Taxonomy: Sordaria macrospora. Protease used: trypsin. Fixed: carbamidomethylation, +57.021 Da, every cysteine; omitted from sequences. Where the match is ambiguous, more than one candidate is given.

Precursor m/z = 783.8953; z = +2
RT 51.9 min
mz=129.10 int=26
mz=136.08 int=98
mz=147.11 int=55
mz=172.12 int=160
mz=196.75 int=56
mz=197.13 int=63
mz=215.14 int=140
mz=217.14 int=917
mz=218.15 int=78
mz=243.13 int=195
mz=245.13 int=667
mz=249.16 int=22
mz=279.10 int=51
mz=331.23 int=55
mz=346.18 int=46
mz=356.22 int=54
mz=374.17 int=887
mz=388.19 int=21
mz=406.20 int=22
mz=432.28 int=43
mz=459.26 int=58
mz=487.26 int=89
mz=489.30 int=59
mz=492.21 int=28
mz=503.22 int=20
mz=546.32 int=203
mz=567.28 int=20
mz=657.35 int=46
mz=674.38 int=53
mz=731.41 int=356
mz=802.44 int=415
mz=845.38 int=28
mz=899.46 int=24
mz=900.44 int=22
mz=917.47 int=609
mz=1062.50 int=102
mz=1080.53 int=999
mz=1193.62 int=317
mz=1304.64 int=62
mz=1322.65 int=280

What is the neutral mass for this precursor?
1565.776 Da; that is (m/z − 1.00728) times 2.

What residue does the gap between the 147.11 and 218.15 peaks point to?
They sit 71.04 apart, and that matches alanine (A) (residue mass 71.04).

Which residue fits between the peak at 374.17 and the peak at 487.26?
A gap of 113.09 fits leucine or isoleucine (L/I), residue mass 113.08.

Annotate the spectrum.
147.11 y1, 218.15 y2, 331.23 y3, 432.28 y4, 489.30 y5, 546.32 y6, 674.38 y7, 731.41 y8, 802.44 y9, 917.47 y10, 1080.53 y11, 1193.62 y12, 1322.65 y13, 245.13 b2, 374.17 b3, 487.26 b4, 129.10 y1-H2O, 657.35 y7-NH3, 899.46 y10-H2O, 900.44 y10-NH3, 1304.64 y13-H2O, 217.14 a2, 346.18 a3, 459.26 a4, 197.13 int TL-H2O, 215.14 int TL, 243.13 int LE, 279.10 int YD, 356.22 int LEI, 388.19 int EIY-H2O, 406.20 int EIY, 136.08 imm Y

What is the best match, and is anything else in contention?
MLEIYDAGQGGTLAK (99%)

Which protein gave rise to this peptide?
Uncharacterized protein (SMACR_04390, A0A8S8ZSW1), residues 277 to 291.